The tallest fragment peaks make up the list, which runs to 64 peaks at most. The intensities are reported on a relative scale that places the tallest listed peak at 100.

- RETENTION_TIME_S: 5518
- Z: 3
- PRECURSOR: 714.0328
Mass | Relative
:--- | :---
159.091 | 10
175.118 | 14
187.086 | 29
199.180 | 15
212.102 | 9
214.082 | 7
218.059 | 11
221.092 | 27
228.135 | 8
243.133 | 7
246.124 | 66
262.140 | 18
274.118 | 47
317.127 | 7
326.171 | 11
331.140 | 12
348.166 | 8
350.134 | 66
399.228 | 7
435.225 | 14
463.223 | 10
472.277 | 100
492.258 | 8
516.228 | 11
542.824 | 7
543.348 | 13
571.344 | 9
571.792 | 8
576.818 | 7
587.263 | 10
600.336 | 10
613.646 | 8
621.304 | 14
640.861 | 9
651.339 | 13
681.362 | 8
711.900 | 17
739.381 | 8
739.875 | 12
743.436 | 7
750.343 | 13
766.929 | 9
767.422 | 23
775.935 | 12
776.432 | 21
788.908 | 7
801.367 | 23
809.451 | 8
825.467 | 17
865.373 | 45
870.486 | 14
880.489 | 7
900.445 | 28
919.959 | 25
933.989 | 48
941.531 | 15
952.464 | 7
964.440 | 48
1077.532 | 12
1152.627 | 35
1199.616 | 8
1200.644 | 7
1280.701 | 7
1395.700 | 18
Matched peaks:
y2+	262.140
y4+	472.277
y5+	571.344
y7+	743.436
y9+	941.531
y11+	1152.627
y11++	576.818
y12++	640.861
y14++	711.900
y15++	775.935
y16++	825.467
y18++	933.989
b2+	274.118
b3+	331.140
y15-H2O++	766.929
y15-NH3++	767.422
a2+	246.124
int. PN	212.102
int. GC(+57.02)	218.059
int. VQ	228.135
int. GC(+57.02)V	317.127
int. PID	326.171
imm(W)	159.091
y15++ M+1	776.432
Matches:
* SWGC(+57.02)VQAAKPNPTTAVPIDK	confident
PTMs: carbamidomethylation on C4
Molecular formula: C94H150N26O29S
Theoretical neutral mass: 2139.0783 Da
Precursor error: -0.8 ppm
Share of listed intensity explained: 46%
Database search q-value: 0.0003
Source protein: Hydrogenase small subunit (mbhS1, O66894)
Protein positions: 159-178
Taxon: Aquifex aeolicus
Neutral mass: 2139.077 Da
Peptide ends: one end was not made by the enzyme
Order taken from the database: S1-W2, P10-N11, P12-T13, T14-A15, P17-I18, D19-K20

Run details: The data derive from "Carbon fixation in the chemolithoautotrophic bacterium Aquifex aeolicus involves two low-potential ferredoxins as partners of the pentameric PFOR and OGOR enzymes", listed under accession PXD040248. Organism of origin: Aquifex aeolicus. Experimental condition: strain: VF5; material: cells; medium: SME mineral medium with thiosulfate under H2/CO2; time: late exponential phase; extract: total protein extract (5% SDS), S-Trap digestion. The digestion used trypsin. The instrument was Q Exactive, and the fragmentation method was HCD.